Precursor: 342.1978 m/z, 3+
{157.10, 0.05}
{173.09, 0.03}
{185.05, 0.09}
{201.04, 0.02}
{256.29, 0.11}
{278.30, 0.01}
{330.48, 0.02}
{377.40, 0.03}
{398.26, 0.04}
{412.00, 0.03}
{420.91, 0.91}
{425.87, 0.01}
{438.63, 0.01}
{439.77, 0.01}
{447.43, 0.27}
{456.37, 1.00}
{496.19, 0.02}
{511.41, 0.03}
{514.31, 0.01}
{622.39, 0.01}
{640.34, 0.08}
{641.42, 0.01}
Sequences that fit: {"IASIEINHK": "confident, 99%"}
PTMs: none; Elemental formula: C45H77N13O14; Monoisotopic mass: 1023.5713 Da; Error: +0.3 ppm; Cleavages seen: 6 of 8; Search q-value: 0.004
Peak assignments:
- a2, 157.10
- b2, 185.05
- y4 2+, 256.29
- y6 2+, 377.40
- y3, 398.26
- y7 2+, 420.91
- y8-H2O 2+, 447.43
- y8 2+, 456.37
- y4, 511.41
- b5, 514.31
- y5, 640.34
- y5 M+1, 641.42

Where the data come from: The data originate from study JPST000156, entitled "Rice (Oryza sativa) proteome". Source organism: Oryza sativa. The proteins had been digested by trypsin. MS/MS acquired on LTQ Orbitrap. Fragment masses are of low resolution, good to about 0.5 m/z.